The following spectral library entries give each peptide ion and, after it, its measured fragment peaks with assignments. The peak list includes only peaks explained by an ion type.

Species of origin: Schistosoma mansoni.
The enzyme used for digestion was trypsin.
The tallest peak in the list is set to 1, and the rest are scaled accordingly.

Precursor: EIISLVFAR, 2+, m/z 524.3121
• 86.097 : 1.00 L/I immonium
• 102.055 : 0.05 a1
• 120.081 : 0.21 F immonium
• 173.128 : 0.09 int IS-CO
• 175.119 : 0.21 y1
• 201.123 : 0.20 int IS
• 215.139 : 0.32 a2
• 243.133 : 0.08 b2
• 376.196 : 0.06 y3-NH3
• 393.223 : 0.08 y3
• 492.293 : 0.11 y4
• 692.407 : 0.29 y6
• 805.492 : 0.16 y7
Conf.: 99%